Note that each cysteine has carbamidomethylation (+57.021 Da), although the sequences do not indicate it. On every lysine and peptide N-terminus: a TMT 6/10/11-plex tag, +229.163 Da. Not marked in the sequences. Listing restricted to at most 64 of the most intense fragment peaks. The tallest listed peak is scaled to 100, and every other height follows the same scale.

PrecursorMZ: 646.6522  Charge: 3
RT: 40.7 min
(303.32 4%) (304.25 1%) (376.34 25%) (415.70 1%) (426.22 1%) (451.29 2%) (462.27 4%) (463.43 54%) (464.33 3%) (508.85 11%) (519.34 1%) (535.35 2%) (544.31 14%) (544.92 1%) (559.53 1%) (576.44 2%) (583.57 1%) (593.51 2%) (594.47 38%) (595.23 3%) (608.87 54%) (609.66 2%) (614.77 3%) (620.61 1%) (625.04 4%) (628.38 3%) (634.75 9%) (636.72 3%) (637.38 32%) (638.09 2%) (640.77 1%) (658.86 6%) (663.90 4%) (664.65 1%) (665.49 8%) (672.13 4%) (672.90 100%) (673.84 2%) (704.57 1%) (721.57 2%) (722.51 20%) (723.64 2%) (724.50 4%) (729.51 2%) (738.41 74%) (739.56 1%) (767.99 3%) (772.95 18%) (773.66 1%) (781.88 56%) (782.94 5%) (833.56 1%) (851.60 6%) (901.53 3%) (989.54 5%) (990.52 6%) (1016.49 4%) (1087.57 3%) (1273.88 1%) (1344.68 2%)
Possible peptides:
* HSGDFGADAQ[Deamidated]GAMSK: almost certain, 99%
Calculated monoisotopic mass: 1936.9355 Da
Precursor mass error: -0.4 ppm
Share of listed intensity explained: 85%
Precursor neutral mass: 1936.935 Da
Interpreted peaks:
- y1, 376.34
- y2, 463.43
- y2 13C, 464.33
- b8^2, 508.85
- b9^2, 544.31
- y3-18, 576.44
- y3, 594.47
- b10^2, 608.87
- b11-18^2, 628.38
- b11^2, 637.38
- b12-18^2, 663.90
- y4, 665.49
- b12^2, 672.90
- y5, 722.51
- y5 13C, 723.64
- b13^2, 738.41
- b14-18^2, 772.95
- b14^2, 781.88
- y6, 851.60
- b7, 901.53
- b8, 1016.49
- b9, 1087.57
- b12, 1344.68

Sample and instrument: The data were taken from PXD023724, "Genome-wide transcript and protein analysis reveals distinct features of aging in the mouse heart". This one is from Mus musculus. The proteins had been digested by trypsin. Acquired on Orbitrap Fusion with CID. The fragment scans are low resolution (about ±0.5 m/z).